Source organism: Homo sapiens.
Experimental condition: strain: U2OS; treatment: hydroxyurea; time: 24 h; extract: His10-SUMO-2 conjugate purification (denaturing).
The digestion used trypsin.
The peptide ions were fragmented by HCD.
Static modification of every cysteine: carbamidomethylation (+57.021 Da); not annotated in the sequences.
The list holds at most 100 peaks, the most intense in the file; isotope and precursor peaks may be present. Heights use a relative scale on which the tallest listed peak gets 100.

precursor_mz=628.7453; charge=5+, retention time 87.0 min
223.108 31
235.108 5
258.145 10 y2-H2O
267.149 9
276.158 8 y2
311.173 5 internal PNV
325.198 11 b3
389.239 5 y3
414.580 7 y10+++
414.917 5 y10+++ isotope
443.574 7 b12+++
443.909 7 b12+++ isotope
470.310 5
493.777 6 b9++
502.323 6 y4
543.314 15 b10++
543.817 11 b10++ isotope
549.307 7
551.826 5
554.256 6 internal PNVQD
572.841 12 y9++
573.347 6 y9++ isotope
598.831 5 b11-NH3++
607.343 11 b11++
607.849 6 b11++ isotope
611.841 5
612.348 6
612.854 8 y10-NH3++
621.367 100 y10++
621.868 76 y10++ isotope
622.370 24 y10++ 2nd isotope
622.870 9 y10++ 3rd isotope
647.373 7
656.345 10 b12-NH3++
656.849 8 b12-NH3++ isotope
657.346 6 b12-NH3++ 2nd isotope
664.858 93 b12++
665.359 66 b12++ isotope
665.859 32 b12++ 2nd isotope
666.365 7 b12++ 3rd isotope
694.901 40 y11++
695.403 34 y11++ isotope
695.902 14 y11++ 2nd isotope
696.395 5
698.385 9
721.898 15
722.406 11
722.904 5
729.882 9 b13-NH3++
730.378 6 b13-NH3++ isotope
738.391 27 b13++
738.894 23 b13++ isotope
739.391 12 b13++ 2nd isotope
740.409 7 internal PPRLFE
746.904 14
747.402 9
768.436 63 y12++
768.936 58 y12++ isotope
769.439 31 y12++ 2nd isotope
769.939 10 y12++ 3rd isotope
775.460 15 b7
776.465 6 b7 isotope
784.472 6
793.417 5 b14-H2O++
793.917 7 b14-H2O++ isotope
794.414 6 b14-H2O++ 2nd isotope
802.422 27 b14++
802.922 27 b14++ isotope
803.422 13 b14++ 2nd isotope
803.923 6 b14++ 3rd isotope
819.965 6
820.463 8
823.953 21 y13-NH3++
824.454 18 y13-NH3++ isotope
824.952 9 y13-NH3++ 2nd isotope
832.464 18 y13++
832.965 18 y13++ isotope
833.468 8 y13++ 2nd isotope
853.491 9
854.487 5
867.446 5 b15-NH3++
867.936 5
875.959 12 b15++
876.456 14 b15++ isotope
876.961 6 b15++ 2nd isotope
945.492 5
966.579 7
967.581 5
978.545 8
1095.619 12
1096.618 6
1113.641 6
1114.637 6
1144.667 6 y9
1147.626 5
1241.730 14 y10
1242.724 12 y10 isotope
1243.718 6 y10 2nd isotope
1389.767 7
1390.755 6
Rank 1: APRPPKQPNVQDFQFFPPRLFELLEK via the M+1 peak
Conf.: 0.90
Molecular formula: C149H224N38O37; Share of listed intensity explained: 82%; Observed mass: 3138.690 Da (M+1 peak); Order taken from the database: A1-R3, P4-Q7, P8-N9, P18-E22, E25-K26